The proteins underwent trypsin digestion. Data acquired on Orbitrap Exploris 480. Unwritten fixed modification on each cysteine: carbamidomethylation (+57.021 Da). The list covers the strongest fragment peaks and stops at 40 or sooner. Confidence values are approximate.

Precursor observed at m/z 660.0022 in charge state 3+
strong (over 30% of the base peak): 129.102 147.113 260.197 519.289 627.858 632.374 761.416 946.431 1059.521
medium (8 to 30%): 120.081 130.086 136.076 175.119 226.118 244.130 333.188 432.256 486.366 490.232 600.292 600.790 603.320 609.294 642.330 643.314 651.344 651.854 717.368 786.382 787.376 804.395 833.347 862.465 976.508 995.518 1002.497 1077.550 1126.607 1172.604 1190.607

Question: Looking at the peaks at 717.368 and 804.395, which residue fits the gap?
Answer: For a gap of 87.027, the match is serine (S), with residue mass 87.032.

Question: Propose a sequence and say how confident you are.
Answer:
  KDM[+15.9949]VLNSPTNTEISVTGR	secure, 99%

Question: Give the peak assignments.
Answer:
- 175.119: y1
- 333.188: y3
- 432.256: y4
- 519.289: y5
- 632.374: y6
- 761.416: y7
- 862.465: y8
- 976.508: y9
- 1077.550: y10
- 244.130: b2
- 490.232: b4
- 603.320: b5
- 717.368: b6
- 804.395: b7
- 1002.497: b9
- 609.294: b11^2
- 226.118: b2-H2O
- 786.382: b7-H2O
- 600.292: b11-H2O^2
- 600.790: b11-H2O^2 iso1
Apparently also in the isolation window: KDQQM[+15.9949]ADLILK/2 at m/z 659.85, with y1 147.113, y2 260.197, y4 486.366, b7 833.347, b8 946.431, b9 1059.521, b10 1172.604, y10 1190.607